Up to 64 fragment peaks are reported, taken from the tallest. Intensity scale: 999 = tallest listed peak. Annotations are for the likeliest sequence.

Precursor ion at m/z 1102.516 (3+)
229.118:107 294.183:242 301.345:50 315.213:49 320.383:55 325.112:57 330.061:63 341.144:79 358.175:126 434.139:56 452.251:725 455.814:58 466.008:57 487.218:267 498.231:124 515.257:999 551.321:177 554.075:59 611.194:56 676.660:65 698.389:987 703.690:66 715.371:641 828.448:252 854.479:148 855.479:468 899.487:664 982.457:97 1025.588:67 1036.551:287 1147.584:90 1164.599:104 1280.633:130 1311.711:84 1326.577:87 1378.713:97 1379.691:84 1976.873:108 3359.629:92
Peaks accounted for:
- 515.257: y4
- 715.371: y6 +TV
- 828.448: y7 +I
- 899.487: y8 +A
- 1036.551: y9 +H
- 1164.599: y10 +Q
- 1378.713: y12 +VD
- 358.175: b3 +[-17.0265]-QFV
- 487.218: b4 +E
- 498.231: y4-17
- 1147.584: y10-17
- 341.144: b3-17
- 1326.577: b11-18
- 229.118: VE internal
Proposed peptide: [-17.0265]-QFVELQHDYNSYFC[+57.0215]IVDQHAITVPQDR [strong]
PTMs: cyclisation to pyroglutamate on the N-terminus and carbamidomethylation on C14
Calculated mass: 3304.5248 Da
Share of listed intensity explained: 49%
Cleavages seen: 9 of 26
Order not shown by the fragments: Q1-V3, L5-I15, V16-D17, T22-V23, P24-R27

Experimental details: Recorded for this sample: organism: Bacillus sp. The proteins underwent trypsin digestion.